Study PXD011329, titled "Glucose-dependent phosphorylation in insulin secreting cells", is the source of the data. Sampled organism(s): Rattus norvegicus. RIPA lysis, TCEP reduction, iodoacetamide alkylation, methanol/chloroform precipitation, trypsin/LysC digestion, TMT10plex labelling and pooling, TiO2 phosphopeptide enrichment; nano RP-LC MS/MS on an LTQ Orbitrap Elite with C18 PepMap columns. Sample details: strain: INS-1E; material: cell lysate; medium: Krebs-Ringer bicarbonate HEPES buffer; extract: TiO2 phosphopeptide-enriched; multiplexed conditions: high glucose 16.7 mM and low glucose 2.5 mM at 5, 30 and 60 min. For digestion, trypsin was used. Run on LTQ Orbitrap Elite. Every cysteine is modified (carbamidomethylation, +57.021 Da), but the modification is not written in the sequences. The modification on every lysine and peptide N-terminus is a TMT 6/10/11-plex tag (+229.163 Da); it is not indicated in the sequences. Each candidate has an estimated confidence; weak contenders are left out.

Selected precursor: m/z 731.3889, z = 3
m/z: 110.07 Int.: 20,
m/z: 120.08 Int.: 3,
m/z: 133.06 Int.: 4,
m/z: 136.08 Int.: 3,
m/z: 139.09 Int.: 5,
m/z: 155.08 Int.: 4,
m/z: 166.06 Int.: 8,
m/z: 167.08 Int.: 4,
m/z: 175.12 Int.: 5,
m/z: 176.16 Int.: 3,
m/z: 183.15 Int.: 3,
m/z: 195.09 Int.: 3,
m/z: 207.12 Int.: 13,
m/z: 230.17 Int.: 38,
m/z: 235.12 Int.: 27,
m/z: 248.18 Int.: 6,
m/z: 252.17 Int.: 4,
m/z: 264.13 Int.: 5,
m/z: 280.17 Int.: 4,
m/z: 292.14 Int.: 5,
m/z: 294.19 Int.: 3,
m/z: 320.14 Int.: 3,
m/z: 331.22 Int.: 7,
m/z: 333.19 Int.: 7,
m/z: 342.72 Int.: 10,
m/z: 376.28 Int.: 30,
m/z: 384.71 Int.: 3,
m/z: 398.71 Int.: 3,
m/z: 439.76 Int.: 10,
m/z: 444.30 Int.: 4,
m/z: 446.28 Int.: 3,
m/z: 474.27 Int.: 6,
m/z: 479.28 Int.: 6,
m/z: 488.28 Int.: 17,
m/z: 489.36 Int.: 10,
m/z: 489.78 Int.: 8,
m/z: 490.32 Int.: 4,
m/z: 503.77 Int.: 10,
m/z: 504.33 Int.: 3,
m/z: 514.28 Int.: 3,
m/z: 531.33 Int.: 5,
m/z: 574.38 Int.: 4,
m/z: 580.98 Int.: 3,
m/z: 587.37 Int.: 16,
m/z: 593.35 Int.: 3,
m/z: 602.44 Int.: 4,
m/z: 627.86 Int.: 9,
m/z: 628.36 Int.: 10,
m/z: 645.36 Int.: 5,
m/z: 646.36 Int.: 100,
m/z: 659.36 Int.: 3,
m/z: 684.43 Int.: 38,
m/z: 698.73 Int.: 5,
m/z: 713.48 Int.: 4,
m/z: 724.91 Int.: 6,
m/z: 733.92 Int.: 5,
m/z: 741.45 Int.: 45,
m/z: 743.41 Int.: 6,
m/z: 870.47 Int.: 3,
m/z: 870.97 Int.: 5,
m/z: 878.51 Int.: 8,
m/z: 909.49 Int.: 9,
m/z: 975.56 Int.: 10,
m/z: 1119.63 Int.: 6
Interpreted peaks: y(1) +K 376.28, y(2) +N 490.32, y(3) +P 587.37, y(3)++ 294.19, y(4) +P 684.43, y(4)++ 342.72, y(5) +G 741.45, y(6) +H 878.51, y(6)++ 439.76, y(7) +P 975.56, y(7)++ 488.28, y(9)++ +PL 593.35, b(1) +T 331.22, b(2) +L 444.30, b(3) +S 531.33, b(4) +D 646.36, b(5) +P 743.41, y(10)-H3PO4++ 627.86, y(12)-H3PO4++ 724.91, b(4)-H2O 628.36, b(7)-H3PO4 909.49, b(9)-H3PO4 1119.63, p-H3PO4+++ 698.73, internal GP 155.08, internal HG 195.09, internal PH-CO 207.12, internal PH 235.12, internal PHG 292.14, H immonium 110.07, cleaved tag 230.17
Best candidate: TLSDPPS(+79.97)PLPHGPPNK (prob. 99%)
Precursor neutral mass: 2191.145 Da
Order not shown by the fragments: P6-S7, P8-L9